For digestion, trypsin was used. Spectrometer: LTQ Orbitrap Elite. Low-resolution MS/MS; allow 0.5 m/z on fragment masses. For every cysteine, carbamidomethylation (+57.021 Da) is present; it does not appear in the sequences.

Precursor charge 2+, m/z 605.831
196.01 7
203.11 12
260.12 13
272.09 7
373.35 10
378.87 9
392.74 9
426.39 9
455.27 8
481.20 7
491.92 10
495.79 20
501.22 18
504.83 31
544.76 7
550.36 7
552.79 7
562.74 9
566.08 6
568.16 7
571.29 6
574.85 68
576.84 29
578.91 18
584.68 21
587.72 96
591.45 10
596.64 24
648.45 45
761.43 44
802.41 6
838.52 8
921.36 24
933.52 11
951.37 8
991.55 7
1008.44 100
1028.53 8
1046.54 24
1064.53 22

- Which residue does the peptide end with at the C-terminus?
  Residue: lysine (K).

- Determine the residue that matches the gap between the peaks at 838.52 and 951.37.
  Here the gap is 112.85, a match for leucine or isoleucine (L/I) with its residue mass of 113.08.

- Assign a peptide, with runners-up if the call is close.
  TTSCIFQLLK (prob. 0.99)

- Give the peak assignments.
  203.11 -> b2 | 260.12 -> y2 | 272.09 -> b3-H2O | 373.35 -> y3 | 495.79 -> y8-H2O²⁺ | 501.22 -> y4 | 504.83 -> y8²⁺ | 596.64 -> p-H2O²⁺ | 648.45 -> y5 | 761.43 -> y6 | 838.52 -> b7 | 921.36 -> y7 | 933.52 -> b8-H2O | 951.37 -> b8 | 991.55 -> y8-NH3 | 1008.44 -> y8 | 1046.54 -> b9-H2O | 1064.53 -> b9

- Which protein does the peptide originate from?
  Bifunctional phosphoribosylaminoimidazole carboxylase/phosphoribosylaminoimidazole succinocarboxamide synthetase (CRACD, A0A8C0SWT6), residues 1704 to 1713 (not unique: other genes encoding it, 1).

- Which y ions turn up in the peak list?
  y2, y3, y4, y5, y6, y7 and y8.

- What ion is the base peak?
  m/z 1008.44 is assigned as y8, that is, the last 8 residues (SCIFQLLK), charge 1+.

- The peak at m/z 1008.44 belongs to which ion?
  m/z 1008.44 is identified as y8, representing the last 8 residues (SCIFQLLK), charge 1+.